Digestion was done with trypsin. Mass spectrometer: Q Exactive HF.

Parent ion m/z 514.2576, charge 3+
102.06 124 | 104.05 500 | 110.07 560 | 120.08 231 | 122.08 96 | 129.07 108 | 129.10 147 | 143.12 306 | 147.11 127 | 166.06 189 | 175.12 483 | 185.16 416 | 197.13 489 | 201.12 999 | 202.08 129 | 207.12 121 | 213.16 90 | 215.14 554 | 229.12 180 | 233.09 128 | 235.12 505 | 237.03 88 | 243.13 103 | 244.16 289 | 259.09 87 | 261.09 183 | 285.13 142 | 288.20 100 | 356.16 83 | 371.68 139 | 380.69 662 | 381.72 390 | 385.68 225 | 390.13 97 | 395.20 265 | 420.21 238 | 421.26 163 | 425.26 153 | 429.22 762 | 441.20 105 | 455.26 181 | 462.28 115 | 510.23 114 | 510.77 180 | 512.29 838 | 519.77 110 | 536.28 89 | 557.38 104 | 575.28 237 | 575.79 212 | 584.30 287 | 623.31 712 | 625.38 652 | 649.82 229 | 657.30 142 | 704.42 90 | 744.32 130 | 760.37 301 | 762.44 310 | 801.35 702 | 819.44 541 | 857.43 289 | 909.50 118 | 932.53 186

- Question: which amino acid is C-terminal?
  That is arginine (R).

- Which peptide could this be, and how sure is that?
  ELMEEFHISHLR (near certain, 99%)

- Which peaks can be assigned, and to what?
  a1 = 102.06; M immonium = 104.05; H immonium = 110.07; F immonium = 120.08; y1 = 175.12; a2 = 215.14; b2 = 243.13; y2 = 288.20; b3-H2O = 356.16; y6++ = 381.72; int. MEE = 390.13; y3 = 425.26; y7++ = 455.26; y8-H2O++ = 510.77; y4 = 512.29; y8++ = 519.77; y9++ = 584.30; y5 = 625.38; y10++ = 649.82; y6 = 762.44; y7 = 909.50

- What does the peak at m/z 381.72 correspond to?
  The m/z 381.72 peak is y6++, meaning the last 6 residues (HISHLR), charge 2+.

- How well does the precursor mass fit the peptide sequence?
  The error is +0.4 ppm relative to the theoretical m/z of 514.2574.

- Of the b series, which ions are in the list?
  b2.